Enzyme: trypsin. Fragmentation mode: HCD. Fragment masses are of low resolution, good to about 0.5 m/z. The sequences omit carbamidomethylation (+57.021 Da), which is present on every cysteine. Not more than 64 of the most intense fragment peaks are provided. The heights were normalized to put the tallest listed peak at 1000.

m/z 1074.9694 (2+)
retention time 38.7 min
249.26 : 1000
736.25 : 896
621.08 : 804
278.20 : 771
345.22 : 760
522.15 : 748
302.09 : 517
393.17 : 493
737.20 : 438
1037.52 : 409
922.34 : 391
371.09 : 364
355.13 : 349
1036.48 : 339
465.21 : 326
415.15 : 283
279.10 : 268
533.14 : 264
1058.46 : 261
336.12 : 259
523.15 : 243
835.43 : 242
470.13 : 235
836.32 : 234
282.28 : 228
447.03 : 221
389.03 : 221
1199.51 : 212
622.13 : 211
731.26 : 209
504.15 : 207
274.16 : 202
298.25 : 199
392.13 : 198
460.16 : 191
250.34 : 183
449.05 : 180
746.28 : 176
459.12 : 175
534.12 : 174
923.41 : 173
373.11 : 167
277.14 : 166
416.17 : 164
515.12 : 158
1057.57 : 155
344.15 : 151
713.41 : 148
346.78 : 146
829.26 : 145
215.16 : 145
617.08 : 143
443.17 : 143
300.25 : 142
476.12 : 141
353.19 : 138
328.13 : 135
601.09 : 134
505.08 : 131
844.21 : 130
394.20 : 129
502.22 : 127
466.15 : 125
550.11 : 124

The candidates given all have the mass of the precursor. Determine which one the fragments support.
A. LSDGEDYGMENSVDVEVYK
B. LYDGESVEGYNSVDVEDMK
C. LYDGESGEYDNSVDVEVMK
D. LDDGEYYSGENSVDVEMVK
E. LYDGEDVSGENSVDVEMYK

(B)

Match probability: 99%
Peak annotations:
a2: 249.26
b2: 277.14
y2: 278.20
b3: 392.13
y3: 393.17
y3 isotope: 394.20
b4: 449.05
y4-H2O: 504.15
y4: 522.15
y4 isotope: 523.15
y5: 621.08
y5 isotope: 622.13
y6: 736.25
y6 isotope: 737.20
b7-H2O: 746.28
y7: 835.43
y8: 922.34
y8 isotope: 923.41
y9: 1036.48
y10: 1199.51